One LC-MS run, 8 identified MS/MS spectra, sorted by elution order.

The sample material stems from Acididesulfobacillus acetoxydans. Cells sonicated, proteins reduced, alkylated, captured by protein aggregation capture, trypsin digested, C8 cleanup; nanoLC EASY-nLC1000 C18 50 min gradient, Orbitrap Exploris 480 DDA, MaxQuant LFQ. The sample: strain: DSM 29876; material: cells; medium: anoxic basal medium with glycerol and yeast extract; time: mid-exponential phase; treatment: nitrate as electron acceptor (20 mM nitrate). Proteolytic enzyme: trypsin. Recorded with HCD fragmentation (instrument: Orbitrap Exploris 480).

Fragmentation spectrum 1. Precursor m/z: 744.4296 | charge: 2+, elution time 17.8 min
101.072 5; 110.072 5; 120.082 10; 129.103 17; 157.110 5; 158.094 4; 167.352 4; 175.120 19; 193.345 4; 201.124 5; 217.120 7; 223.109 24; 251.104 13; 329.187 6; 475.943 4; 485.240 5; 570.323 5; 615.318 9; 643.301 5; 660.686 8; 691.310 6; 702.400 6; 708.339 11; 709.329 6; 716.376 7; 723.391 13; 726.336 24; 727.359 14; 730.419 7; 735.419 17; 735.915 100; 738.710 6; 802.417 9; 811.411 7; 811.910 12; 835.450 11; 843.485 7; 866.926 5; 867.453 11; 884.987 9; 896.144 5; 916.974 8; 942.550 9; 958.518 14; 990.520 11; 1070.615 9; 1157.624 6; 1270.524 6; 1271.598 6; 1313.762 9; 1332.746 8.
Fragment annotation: y1 +R 175.120, b7 843.485, b8 +V 942.550, b9 +Q 1070.615, b10 +S 1157.624, y1-H2O 157.110, y1-NH3 158.094, b10-H2O²⁺ 570.323, parent-H2O²⁺ 735.419, parent-NH3²⁺ 735.915, imm(Q) 101.072, imm(F) 120.082
Top hit: RFQQGIIVQSVGR
Confidence: 0.90
Chemical formula: C65H110N22O18
Organism: Acididesulfobacillus acetoxydans

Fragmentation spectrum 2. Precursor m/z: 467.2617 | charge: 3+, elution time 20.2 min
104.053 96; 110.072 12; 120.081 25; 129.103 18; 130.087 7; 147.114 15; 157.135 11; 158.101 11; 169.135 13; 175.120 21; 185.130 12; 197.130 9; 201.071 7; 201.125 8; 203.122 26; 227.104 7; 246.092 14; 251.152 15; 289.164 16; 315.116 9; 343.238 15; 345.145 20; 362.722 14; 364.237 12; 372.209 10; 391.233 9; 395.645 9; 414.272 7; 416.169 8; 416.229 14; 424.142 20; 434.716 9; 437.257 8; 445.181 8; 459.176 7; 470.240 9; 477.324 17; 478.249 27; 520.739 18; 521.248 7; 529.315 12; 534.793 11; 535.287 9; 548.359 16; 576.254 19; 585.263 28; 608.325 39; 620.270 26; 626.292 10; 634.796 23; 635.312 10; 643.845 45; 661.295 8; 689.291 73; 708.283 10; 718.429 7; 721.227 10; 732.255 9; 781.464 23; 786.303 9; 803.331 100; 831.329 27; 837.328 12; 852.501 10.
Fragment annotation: y1 +R 175.120, y6²⁺ 372.209, y8²⁺ +PD 478.249, y9²⁺ +L 534.793, y10²⁺ +F 608.325, y11²⁺ +A 643.845, b2 +IA 185.130, a2 157.135, imm(H) 110.072, imm(F) 120.081
Top hit: IAFLPDRGHFAR
Confidence: 0.99
Chemical formula: C65H98N20O15
Organism: Acididesulfobacillus acetoxydans

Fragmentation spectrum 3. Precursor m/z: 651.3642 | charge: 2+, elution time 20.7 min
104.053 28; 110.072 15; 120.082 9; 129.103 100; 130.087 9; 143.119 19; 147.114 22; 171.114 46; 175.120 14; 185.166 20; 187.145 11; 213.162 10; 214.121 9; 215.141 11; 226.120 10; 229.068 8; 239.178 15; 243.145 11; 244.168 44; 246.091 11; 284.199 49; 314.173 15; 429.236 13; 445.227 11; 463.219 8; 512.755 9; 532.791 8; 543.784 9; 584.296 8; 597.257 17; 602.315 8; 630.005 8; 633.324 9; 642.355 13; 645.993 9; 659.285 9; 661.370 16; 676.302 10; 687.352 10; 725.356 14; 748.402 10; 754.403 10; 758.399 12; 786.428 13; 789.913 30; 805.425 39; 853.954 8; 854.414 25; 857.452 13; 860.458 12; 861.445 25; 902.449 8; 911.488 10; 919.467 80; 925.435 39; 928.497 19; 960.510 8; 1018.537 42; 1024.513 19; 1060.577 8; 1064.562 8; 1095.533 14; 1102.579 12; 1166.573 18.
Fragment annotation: y1 +K 147.114, y2 +P 244.168, y7 661.370, y8 +S 748.402, y9 +G 805.425, y10 +N 919.467, y11 +V 1018.537, b2 +VA 171.114, b3 +I 284.199, y1-H2O 129.103, y1-NH3 130.087, y10-NH3 902.449, a2 143.119, imm(F) 120.082
Top hit: VAIVNGSGGGFVPK
Confidence: 0.99
Chemical formula: C59H96N16O17
Organism: Acididesulfobacillus acetoxydans
Probable co-eluting peptide: MNKAELVAAVAEKTDM(ox)SK (3+), giving b2 246.091, b4 445.227, y5 597.257, b6 687.352, y6 725.356, b7 786.428, y8 925.435, b9 928.497, y11 1166.573

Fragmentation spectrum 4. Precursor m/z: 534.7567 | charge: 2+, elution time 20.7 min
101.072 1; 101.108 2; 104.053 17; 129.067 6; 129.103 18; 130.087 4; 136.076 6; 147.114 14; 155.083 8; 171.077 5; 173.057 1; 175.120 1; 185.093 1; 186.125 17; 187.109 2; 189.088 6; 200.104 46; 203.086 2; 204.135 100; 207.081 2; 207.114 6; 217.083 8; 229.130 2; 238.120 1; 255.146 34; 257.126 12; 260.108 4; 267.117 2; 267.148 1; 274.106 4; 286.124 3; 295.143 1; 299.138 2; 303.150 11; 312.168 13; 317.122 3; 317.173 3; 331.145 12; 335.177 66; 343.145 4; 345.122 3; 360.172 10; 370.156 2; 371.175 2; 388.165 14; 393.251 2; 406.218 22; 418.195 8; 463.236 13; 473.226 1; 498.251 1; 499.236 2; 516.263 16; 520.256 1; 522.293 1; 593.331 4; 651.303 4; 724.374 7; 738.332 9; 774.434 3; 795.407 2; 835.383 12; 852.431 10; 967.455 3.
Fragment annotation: y1 +K 147.114, y3 +FV 393.251, y4 +E 522.293, y5 +A 593.331, y6 +M 724.374, y7 +A 795.407, y8 +G 852.431, y9 +D 967.455, b2 +TD 217.083, b3 +G 274.106, y1-H2O 129.103, y1-NH3 130.087, a2 189.088, imm(K) 101.108, imm(M) 104.053
Top hit: TDGAMAEFVK
Confidence: 0.90
Chemical formula: C46H73N11O16S
Organism: Acididesulfobacillus acetoxydans

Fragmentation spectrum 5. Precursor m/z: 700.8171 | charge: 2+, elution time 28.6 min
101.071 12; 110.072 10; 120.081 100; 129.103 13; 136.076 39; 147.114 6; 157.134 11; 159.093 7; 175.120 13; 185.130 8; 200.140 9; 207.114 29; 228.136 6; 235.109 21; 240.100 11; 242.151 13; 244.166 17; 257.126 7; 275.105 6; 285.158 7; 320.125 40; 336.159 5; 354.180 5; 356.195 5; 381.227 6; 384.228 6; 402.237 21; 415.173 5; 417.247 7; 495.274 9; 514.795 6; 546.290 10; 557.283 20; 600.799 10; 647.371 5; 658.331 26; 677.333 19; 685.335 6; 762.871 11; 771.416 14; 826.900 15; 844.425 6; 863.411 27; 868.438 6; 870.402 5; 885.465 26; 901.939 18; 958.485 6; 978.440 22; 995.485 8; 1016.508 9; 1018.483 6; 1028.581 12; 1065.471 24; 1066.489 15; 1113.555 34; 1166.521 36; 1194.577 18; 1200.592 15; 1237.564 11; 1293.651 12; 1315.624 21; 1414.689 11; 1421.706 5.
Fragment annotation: y1 +R 175.120, y3 +LE 417.247, y4 +E 546.290, y5 +M 677.333, y6 +W 863.411, y7 +D 978.440, y8 +S 1065.471, y9 +T 1166.521, y10 +A 1237.564, b2 +YA 235.109, b3 +T 336.159, a2 207.114, imm(Y) 136.076, imm(W) 159.093
Top hit: YATSDWMELER
Confidence: 0.99
Chemical formula: C61H89N15O21S
Organism: Acididesulfobacillus acetoxydans
Probable co-eluting peptide: DGFIQQVDSPMNLYNHPK (3+), giving y1 147.114, y2 244.166, b3 320.125, y3 381.227, y4 495.274, y5 658.331, y6 771.416, y7 885.465, y8 1016.508, y9 1113.555, y10 1200.592, y11 1315.624, y12 1414.689

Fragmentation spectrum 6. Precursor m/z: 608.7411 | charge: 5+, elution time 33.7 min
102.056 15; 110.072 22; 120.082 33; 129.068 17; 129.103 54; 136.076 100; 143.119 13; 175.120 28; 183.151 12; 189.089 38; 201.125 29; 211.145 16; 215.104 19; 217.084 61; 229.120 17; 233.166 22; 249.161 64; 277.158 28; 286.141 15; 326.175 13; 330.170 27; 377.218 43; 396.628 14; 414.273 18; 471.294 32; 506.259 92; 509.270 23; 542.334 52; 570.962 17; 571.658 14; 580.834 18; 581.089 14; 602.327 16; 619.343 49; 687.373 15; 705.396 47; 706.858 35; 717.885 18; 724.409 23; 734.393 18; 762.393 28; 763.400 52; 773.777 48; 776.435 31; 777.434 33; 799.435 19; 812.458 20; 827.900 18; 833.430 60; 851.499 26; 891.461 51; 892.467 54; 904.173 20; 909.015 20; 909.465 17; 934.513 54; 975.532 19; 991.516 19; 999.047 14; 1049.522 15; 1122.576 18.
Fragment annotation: y1 +R 175.120, y3 +TT 377.218, y4 +E 506.259, y5 +L 619.343, y9 975.532, y10 +F 1122.576, y17²⁺ 934.513, y21³⁺ 773.777, y24³⁺ +YLD 904.173, b2 +TD 217.084, b3 +I 330.170, y5-NH3 602.327, a2 189.089, int LDP 326.175, imm(E) 102.056, imm(H) 110.072, imm(F) 120.082, imm(Y) 136.076
Top hit: TDIYLDPLIKPLGVNHKFGAEVLETTR
Confidence: 0.90
Chemical formula: C139H223N35O41
Organism: Acididesulfobacillus acetoxydans
Probable co-eluting peptide: FGLM(ox)SPLAVDAYAGPGLK (3+), giving y4 414.273, y5 471.294, y6 542.334, y7 705.396, b7 762.393, y8 776.435, b8 833.430, y9 891.461

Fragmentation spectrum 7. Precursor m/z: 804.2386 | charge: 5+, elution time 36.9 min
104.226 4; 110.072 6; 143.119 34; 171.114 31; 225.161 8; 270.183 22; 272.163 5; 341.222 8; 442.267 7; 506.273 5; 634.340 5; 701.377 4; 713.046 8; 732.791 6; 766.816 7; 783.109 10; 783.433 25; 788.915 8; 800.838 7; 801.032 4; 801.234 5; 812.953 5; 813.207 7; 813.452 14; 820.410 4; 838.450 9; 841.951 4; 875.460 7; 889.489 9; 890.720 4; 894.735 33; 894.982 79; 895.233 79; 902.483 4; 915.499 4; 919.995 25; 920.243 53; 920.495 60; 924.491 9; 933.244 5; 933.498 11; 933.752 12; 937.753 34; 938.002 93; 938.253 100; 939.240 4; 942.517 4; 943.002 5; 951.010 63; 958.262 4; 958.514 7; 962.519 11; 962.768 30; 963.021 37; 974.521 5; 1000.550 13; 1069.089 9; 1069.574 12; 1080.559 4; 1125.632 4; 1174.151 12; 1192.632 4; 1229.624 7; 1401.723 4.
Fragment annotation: y4 506.273, y5 +Q 634.340, y7 +GE 820.410, y8 +L 933.498, y9 +F 1080.559, y16²⁺ 902.483, y17²⁺ +P 951.010, y18²⁺ +V 1000.550, y19²⁺ +H 1069.089, y19³⁺ 713.046, y20²⁺ +L 1125.632, y21²⁺ +P 1174.151, y21³⁺ 783.109, y32³⁺ 1192.632, b2 +GL 171.114, b3 +V 270.183, b4 +A 341.222, b5 +T 442.267, y14-NH3²⁺ 788.915, y17-NH3²⁺ 942.517, b17-H2O²⁺ 875.460, a2 143.119, parent-NH3⁵⁺ 800.838, int VAT 272.163, imm(H) 110.072, parent-NH3⁵⁺ isotope 801.032, parent-NH3⁵⁺ 2nd isotope 801.234
Top hit: GLVATPDDVRETVFGLPLHVPPLRGGKDFLGEQPYAR
Confidence: 0.90
Chemical formula: C183H286N50O52
Organism: Acididesulfobacillus acetoxydans

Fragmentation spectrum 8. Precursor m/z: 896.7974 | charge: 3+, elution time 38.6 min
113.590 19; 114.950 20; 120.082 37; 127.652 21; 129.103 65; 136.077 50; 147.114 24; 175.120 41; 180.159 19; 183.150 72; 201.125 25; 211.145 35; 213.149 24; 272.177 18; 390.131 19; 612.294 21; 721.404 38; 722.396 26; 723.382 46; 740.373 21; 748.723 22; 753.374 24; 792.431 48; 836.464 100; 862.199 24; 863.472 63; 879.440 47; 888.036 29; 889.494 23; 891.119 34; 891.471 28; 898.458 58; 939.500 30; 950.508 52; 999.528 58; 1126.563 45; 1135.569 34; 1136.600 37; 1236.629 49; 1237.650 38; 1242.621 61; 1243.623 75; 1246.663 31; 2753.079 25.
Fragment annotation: y1 +R 175.120, y6 721.404, y7 +A 792.431, y8 +A 863.472, y9 +S 950.508, y11 +GQ 1135.569, y12 +T 1236.629, b6 723.382, b7 +L 836.464, b8 +Y 999.528, b10 +QD 1242.621, parent-NH3³⁺ 891.119, int PL-CO 183.150, int PL 211.145, imm(F) 120.082, imm(Y) 136.077, b10 isotope 1243.623
Top hit: (pyro)-QRVENLLYQDPLTGQSAATFANIR
Confidence: 0.90
Chemical formula: C118H186N34O38
Organism: Acididesulfobacillus acetoxydans